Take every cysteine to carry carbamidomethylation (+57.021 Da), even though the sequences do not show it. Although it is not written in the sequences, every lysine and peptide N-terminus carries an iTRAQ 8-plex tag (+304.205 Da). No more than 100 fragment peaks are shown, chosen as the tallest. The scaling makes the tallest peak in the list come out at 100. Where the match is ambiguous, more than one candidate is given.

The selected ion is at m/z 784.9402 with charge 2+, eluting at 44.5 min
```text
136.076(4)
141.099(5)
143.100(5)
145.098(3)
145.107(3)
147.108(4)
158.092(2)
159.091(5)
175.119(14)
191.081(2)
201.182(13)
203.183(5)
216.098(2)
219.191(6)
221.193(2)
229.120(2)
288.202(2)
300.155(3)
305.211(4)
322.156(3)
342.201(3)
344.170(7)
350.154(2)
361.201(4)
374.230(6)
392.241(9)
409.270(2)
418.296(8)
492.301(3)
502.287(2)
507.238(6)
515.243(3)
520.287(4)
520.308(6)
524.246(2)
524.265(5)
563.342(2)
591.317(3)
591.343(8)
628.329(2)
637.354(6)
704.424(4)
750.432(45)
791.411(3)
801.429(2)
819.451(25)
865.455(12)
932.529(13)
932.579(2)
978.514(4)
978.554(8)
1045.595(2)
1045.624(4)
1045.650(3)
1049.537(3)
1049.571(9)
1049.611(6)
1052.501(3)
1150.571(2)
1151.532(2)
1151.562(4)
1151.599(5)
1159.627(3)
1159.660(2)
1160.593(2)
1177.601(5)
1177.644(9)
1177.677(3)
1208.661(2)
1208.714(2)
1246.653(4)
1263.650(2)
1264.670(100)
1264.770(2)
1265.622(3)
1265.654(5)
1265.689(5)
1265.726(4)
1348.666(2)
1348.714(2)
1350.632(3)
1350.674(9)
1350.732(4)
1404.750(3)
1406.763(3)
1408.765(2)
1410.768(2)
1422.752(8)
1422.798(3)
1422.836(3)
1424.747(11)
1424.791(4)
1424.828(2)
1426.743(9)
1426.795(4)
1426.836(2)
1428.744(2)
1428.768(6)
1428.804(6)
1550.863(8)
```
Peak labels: y1 175.119, y2 361.201, y3 524.265, y4 637.354, y5 750.432, y6 865.455, y7 978.554, y8 1049.571, y9 1177.644, b1 392.241, b2 520.308, b3 591.343, b4 704.424, b5 819.451, b6 932.529, b7 1045.624, b8 1208.661, y1-17 158.092, y2-17 344.170, y3-17 507.238, y9-18 1159.627, y9-17 1160.593, b2-18 502.287, b5-18 801.429, a2 492.301, a3 563.342, internal AID 300.155, internal IDL 342.201, imm Y 136.076, imm W 159.091, cleaved tag 305.211
Peptide call: SQAIDLLYWR
Conf.: near certain, 99%
Formula: C66[13C]7H113N18[15N]O19
Calculated mass: 1567.8665 Da
Mass error: -0.4 ppm
Explained intensity: 39%
Bond coverage: 9 of 9
From protein: Reticulon (RTN1, A0ABI7Z701)
Location: 19-28
Taxon: Felis catus
Precursor neutral mass: 1567.866 Da

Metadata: Source species: Felis catus. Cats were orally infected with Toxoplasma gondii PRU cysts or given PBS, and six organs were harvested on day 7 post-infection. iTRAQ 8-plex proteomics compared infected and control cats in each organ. The sample: time: 7 days post-infection. The proteins had been digested by trypsin. Data acquired on TripleTOF 5600.